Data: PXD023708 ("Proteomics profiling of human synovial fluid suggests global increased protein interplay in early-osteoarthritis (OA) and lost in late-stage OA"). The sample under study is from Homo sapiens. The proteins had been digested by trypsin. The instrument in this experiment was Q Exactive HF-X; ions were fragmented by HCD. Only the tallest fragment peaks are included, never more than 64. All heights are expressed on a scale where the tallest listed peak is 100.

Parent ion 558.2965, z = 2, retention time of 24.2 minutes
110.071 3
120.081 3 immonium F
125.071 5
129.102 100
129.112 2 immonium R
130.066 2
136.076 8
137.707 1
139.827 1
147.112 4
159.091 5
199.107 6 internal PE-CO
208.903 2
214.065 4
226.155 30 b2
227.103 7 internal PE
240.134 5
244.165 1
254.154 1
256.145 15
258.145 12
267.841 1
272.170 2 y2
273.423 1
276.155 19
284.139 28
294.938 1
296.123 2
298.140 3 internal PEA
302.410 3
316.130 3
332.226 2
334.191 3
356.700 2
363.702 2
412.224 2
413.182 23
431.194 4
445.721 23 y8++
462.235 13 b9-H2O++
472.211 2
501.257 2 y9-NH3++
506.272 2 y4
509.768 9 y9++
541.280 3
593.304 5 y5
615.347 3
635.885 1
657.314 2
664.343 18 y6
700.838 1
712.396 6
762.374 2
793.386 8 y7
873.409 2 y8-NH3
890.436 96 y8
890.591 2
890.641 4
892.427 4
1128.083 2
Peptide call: PKPEASFSPR (confidence 0.99)
Calculated mass: 1114.5771 Da
Bonds covered: 7 of 9
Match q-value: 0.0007
Source protein: Inter-alpha-trypsin inhibitor heavy chain H4 (ITIH4, Q14624)
Location: 635-644
Neutral mass: 1114.578 Da
Termini: one end was not made by the enzyme